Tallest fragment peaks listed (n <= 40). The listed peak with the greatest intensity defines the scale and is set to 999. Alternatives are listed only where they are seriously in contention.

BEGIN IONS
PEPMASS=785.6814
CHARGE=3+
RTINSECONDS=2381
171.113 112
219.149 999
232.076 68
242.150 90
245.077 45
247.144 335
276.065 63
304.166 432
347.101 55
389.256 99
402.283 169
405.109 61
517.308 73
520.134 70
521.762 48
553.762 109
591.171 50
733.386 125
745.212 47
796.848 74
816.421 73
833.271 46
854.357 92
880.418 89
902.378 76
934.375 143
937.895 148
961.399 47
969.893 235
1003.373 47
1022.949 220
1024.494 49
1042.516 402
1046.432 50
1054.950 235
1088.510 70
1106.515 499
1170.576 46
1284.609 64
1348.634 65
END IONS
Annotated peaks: y3 at 402.283 | y4 at 517.308 | y6 at 733.386 | y7 at 880.418 | y9 at 1106.515 | y9++ at 553.762 | y13++ at 796.848 | y14++ at 854.357 | y15++ at 934.375 | y16++ at 969.893 | y18++ at 1054.950 | b2 at 247.144 | b3 at 304.166 | y7-CH4SO at 816.421 | y9-CH4SO at 1042.516 | y9-H2O at 1088.510 | y9-CH4SO++ at 521.762 | y10-CH4SO at 1170.576 | y15-CH4SO++ at 902.378 | y16-CH4SO++ at 937.895 | y18-CH4SO++ at 1022.949 | b18-H2O++ at 1046.432 | a2 at 219.149 | GL internal at 171.113 | AC(cam) internal at 232.076 | GLA internal at 242.150 | DE internal at 245.077 | C(cam)D internal at 276.065 | AC(cam)D internal at 347.101 | C(cam)DE internal at 405.109 | C(cam)DED internal at 520.134
Plausible peptides:
- FVGLAC(cam)DEDNQPEM(ox)SEDRVK, probability 99%
PTMs: carbamidomethylation on C6 and oxidation on M14 | Theoretical neutral mass: 2354.0155 Da | Error: +2.9 ppm | Cleavages seen: 11 of 19 | Protein match: Flavodoxin-like domain-containing protein (PANT1444_LOCUS19329, A0A6T7TZC0) | Position in protein: 172-191 | Precursor neutral mass: 2354.022 Da | Order not fixed by the main ion series: F1-V2, E8-Q11, P12-E13, S15-E16, R18-K20

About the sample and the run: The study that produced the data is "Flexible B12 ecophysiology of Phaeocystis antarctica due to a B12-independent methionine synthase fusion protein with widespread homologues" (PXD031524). The sample was sourced from Phaeocystis antarctica. enzyme=trypsin. The measurements were made on Q Exactive.